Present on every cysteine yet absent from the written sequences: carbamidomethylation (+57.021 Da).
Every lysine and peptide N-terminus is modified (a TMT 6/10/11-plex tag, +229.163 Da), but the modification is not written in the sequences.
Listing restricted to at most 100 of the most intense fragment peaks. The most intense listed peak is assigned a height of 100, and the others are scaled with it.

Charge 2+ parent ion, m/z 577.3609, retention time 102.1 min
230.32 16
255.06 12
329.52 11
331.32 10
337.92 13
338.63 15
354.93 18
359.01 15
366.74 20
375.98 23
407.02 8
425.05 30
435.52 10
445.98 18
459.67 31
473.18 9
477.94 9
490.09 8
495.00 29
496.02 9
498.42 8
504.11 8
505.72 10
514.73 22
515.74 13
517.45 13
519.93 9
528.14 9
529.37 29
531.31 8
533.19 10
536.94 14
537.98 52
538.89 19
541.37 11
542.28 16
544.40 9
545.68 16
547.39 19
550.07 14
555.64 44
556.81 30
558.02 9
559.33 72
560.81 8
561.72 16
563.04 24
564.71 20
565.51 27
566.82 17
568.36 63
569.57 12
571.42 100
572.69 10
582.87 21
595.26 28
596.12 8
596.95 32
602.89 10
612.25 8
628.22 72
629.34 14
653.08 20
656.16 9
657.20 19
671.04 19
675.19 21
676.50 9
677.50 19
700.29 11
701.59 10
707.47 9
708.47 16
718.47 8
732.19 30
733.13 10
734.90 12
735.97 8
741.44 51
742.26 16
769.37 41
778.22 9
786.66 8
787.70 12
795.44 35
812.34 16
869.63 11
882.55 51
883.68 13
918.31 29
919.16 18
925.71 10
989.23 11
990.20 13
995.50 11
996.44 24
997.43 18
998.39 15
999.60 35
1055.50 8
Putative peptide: ESLPILPR
Confidence: near certain, 98%
PTMs: only the fixed ones
Formula: C50[13C]4H93N12[15N]O14
Calculated mass: 1152.7069 Da
Precursor mass error: +0.3 ppm
Explained intensity: 19%
Protein match: WD repeat and coiled-coil-containing protein (Wdcp, Q6NV72)
Protein positions: 110-117
Species: Mus musculus
Neutral mass: 1152.707 Da
Residues whose order the peaks leave open: P7-R8
Fragment annotation: [(559.33, "b3+"), (568.36, "prec-H2O++"), (882.55, "b6+"), (769.37, "b5+"), (795.44, "y7+"), (595.26, "y5+"), (708.47, "y6+"), (359.01, "b1+"), (883.68, "b6+ M+1"), (541.37, "b3-H2O+"), (531.31, "a3+"), (596.12, "y5+ M+1"), (498.42, "y4+")]

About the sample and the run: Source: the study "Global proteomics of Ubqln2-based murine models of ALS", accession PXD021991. Species listed for the study: Homo sapiens and Mus musculus. Recorded for this sample: material: hippocampus; tmt channels: Ubqln2 knockout and wild type littermates mixed; method: TMT10-plex SPS-MS3, Orbitrap Fusion; fraction: 7. Proteins were cut into peptides with trypsin. The data were collected using CID fragmentation. Low-resolution MS/MS; allow 0.5 m/z on fragment masses.